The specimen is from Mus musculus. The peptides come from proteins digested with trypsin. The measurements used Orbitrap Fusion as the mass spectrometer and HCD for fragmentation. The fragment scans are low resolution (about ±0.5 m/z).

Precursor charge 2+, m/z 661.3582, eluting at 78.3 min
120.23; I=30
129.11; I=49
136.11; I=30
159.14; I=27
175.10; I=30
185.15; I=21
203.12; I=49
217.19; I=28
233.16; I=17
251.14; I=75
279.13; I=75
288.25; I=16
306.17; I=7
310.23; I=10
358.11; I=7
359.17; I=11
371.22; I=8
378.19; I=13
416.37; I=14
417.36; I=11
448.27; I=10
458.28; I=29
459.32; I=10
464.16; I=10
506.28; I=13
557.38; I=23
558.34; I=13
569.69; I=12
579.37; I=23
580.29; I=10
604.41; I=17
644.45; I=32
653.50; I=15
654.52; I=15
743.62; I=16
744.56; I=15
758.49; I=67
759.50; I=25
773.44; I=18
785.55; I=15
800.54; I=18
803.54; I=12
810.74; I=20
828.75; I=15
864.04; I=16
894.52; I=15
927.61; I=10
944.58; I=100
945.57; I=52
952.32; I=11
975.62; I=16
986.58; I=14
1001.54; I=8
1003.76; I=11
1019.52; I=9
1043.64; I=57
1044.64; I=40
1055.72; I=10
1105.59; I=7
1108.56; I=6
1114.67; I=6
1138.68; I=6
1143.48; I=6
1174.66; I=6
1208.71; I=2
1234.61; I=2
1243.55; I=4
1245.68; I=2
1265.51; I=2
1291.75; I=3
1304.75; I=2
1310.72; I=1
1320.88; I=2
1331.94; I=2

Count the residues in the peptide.
It has 11 residues.

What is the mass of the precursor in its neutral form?
1320.702 Da, found by subtracting 1.00728 from the m/z and multiplying the difference by 2.

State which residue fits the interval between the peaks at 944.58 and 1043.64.
gap=99.06; residue=valine (V); residue mass=99.07

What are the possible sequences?
  FMVWNSVGIIR: 99%

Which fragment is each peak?
159.14  imm W
175.10  y1
251.14  a2
279.13  b2
288.25  y2
378.19  b3
458.28  y4
459.32  y4+i
557.38  y5
644.45  y6
758.49  y7
759.50  y7+i
927.61  y8-NH3
944.58  y8
945.57  y8+i
1043.64  y9
1044.64  y9+i
1174.66  y10

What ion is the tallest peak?
m/z 944.58 corresponds to y8, i.e. the last 8 residues (WNSVGIIR), charge 1+.

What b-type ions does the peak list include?
b2 and b3.

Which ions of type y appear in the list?
y1, y2, y4, y5, y6, y7, y8, y9 and y10.

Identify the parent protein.
WD repeat and HMG-box DNA-binding protein 1 (Wdhd1, P59328), residues 439 to 449.